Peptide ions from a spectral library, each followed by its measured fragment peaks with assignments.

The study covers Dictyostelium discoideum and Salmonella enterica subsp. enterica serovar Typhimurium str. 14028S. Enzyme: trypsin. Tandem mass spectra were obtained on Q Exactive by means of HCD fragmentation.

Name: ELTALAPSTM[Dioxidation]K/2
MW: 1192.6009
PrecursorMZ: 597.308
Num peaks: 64
102.055 36 a1
127.087 18
129.066 19
129.102 25 y1-H2O
136.075 13
141.066 15
141.102 14
145.097 81 internal TA-CO
147.112 37 y1
157.133 34 internal AL-CO
173.092 120 internal TA
185.128 56 internal AL
197.128 133
207.112 15
215.138 593 a2
225.123 119 b2-H2O
241.154 25
243.133 170 b2
244.165 13
265.084 22 internal TM[Dioxidation]
268.129 14
268.165 38 internal LTA-H2O
280.165 18
286.175 93 internal LTA
292.131 13 y2-H2O
298.140 51 y5 2+
298.175 24
306.148 13
308.159 171
310.142 95 y2
314.170 19
326.170 271 b3-H2O
339.202 14
344.180 53 b3
351.201 129
357.212 27 internal TALA
369.213 60 internal LAPS
379.196 200
393.181 34 y3-H2O
397.207 261 b4-H2O
411.190 127 y3
415.218 47 b4
421.174 13
431.159 27
449.168 45 internal PSTM[Dioxidation]
467.178 41
468.240 20
480.209 23 y4-H2O
482.296 16
492.279 17
498.222 87 y4
510.291 62 b5-H2O
520.204 26
538.215 16
559.254 27
577.263 78 y5-H2O
581.329 14 b6-H2O
595.274 999 y5
630.290 13
648.300 72 y6-H2O
666.311 599 y6
779.394 289 y7
850.430 166 y8
951.478 240 y9
Match confidence: high